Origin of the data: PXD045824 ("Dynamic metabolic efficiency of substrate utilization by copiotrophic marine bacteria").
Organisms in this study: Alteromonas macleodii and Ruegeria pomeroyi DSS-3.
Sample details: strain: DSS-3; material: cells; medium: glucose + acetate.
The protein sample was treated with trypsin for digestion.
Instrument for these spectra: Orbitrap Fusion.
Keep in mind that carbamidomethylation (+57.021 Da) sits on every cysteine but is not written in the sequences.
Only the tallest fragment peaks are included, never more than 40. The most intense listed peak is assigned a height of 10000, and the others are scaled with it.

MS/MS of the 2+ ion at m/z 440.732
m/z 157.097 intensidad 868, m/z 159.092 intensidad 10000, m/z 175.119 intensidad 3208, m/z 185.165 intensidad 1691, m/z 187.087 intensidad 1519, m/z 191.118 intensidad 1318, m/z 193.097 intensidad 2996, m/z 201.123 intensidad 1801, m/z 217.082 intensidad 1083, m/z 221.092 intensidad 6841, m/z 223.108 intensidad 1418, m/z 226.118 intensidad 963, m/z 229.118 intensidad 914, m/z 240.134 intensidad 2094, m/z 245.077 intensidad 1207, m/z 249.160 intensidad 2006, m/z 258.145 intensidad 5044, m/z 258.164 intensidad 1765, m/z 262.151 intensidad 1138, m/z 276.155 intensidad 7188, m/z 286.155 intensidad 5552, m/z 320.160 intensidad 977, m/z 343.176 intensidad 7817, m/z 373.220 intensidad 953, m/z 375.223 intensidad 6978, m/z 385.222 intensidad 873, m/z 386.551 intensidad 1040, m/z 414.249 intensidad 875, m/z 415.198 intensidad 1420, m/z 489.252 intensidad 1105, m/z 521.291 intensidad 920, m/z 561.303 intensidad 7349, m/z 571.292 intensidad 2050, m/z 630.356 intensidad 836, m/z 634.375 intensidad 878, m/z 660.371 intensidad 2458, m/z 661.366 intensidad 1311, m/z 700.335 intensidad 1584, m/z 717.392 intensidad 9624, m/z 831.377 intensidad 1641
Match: YGVWVEK [very high, 99%]
Theoretical neutral mass: 879.4491 Da
Share of listed intensity explained: 71%
Bond coverage: 5 of 6
Precursor neutral mass: 879.449 Da
Order not shown by the fragments: E6-K7
Peaks accounted for: 276.155 -> y2+ +EK; 375.223 -> y3+ +V; 561.303 -> y4+ +W; 660.371 -> y5+ +V; 717.392 -> y6+ +G; 221.092 -> b2+ +YG; 320.160 -> b3+ +V; 258.145 -> y2-H2O+; 193.097 -> a2+; 157.097 -> GV internal; 201.123 -> VE-CO internal; 229.118 -> VE internal; 286.155 -> VW internal; 343.176 -> GVW internal; 385.222 -> VWV internal; 415.198 -> WVE internal; 159.092 -> W immonium